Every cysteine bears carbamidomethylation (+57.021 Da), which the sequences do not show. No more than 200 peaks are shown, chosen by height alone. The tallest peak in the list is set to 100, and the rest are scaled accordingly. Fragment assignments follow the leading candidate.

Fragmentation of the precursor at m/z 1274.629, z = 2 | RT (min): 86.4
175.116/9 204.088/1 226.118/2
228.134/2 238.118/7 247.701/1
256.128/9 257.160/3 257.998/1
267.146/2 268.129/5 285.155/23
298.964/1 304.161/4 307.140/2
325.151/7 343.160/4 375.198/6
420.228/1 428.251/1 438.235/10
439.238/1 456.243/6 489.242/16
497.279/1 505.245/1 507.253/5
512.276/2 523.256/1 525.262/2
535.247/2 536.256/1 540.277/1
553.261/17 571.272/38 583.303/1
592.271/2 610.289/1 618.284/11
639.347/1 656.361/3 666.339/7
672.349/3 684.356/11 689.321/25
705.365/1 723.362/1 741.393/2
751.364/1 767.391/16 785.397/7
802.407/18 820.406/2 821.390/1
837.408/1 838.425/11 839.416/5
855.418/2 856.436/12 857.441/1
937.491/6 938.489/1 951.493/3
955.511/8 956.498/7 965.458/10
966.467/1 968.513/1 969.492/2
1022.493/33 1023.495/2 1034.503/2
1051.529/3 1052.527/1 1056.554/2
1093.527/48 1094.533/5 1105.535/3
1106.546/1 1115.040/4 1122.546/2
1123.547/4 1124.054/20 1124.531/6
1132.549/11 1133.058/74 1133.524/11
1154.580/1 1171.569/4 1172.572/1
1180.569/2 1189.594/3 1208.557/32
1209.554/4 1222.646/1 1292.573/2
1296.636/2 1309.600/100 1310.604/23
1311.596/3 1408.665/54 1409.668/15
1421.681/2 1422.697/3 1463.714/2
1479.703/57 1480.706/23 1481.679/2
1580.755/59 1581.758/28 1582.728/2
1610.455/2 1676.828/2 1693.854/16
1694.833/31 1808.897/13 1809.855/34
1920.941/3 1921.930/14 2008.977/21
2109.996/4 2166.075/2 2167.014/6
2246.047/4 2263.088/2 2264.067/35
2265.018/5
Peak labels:
m/z 175.116: y1
m/z 238.118: internal-PGT-18
m/z 256.128: internal-PGT
m/z 257.160: a3
m/z 267.146: b3-18
m/z 268.129: b3-17
m/z 285.155: b3
m/z 304.161: y2
m/z 343.160: internal-PGTS
m/z 375.198: y3
m/z 456.243: internal-PGTSL
m/z 489.242: y4
m/z 523.256: b6-17
m/z 540.277: b6
m/z 571.272: internal-PGTSLD
m/z 610.289: b7-17
m/z 618.284: y5
m/z 689.321: y6
m/z 723.362: b8-17
m/z 802.407: y7
m/z 837.408: b9-18
m/z 838.425: y16-18^2
m/z 855.418: b9
m/z 951.493: b10-17
m/z 965.458: y8
m/z 966.467: y8 M+1
m/z 968.513: b10
m/z 1022.493: y9
m/z 1023.495: y9 M+1
m/z 1051.529: b11-18
m/z 1052.527: b11-18 M+1
m/z 1093.527: y10
m/z 1094.533: y10 M+1
m/z 1123.547: b12-17
m/z 1124.054: y22-17^2
m/z 1132.549: y22^2
m/z 1180.569: y23-17^2
m/z 1208.557: y11
m/z 1209.554: y11 M+1
m/z 1222.646: b13-17
m/z 1292.573: y12-17
m/z 1309.600: y12
m/z 1310.604: y12 M+1
m/z 1311.596: y12 M+2
m/z 1408.665: y13
m/z 1409.668: y13 M+1
m/z 1479.703: y14
m/z 1480.706: y14 M+1
m/z 1580.755: y15
m/z 1581.758: y15 M+1
m/z 1676.828: y16-17
m/z 1693.854: y16
m/z 1921.930: y18
m/z 2008.977: y19
m/z 2109.996: y20
m/z 2167.014: y21
m/z 2264.067: y22
Top candidate: NGLPGTSLDLTAVTDAGYLAENAER
Confidence in the match: 99%
Modifications: none | Calculated mass: 2547.2453 Da | Cleavages seen: 21 of 24 | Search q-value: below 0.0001 | Protein: Polyketide synthase protein (SMACR_07685, A0A8S8ZY07) | Residues: 2165-2189 | Species: Sordaria macrospora

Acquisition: The sample was sourced from Sordaria macrospora. Recorded for this sample: strain: R19027 (wild type); genotype: wild type; genome: PRJNA391581; material: mycelium; time: 7 days; medium: BMM liquid medium; method: trypsin digestion, pH 8. The digestion used trypsin.